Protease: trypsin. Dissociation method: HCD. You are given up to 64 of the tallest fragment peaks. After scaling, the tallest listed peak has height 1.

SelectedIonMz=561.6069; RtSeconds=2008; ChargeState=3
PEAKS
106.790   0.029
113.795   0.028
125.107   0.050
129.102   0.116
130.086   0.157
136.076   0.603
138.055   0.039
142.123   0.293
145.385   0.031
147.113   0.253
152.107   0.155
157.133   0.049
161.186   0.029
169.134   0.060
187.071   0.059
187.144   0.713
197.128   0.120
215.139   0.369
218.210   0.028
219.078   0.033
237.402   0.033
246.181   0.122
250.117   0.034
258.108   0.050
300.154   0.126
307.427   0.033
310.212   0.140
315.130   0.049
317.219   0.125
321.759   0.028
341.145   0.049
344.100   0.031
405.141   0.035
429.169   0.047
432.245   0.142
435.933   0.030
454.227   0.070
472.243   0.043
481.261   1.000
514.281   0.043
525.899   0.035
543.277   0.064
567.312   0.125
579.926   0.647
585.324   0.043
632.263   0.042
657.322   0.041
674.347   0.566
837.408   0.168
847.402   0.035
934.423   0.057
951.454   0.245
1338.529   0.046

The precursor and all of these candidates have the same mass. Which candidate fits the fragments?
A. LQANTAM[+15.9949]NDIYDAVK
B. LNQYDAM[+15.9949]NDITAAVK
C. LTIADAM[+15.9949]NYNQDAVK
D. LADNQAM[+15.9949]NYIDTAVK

Final answer: C, LTIADAM[+15.9949]NYNQDAVK. b and y ion matches: 4 for A, 3 for B, 10 for C and 4 for D.

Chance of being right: 99%
Fragment matches: [(129.102, "y1-H2O"), (130.086, "y1-NH3"), (136.076, "immonium Y"), (147.113, "y1"), (187.071, "internal-AD"), (187.144, "a2"), (197.128, "b2-H2O"), (215.139, "b2"), (219.078, "internal-AM[+15.9949]"), (246.181, "y2"), (258.108, "internal-ADA"), (300.154, "internal-IAD"), (310.212, "b3-H2O"), (315.130, "internal-QDA"), (317.219, "y3"), (405.141, "internal-ADAM[+15.9949]"), (429.169, "internal-NQDA"), (432.245, "y4"), (514.281, "b5"), (543.277, "y5-NH3"), (567.312, "b6-H2O"), (585.324, "b6"), (657.322, "y6-NH3"), (674.347, "y6"), (837.408, "y7"), (934.423, "y8-NH3"), (951.454, "y8")]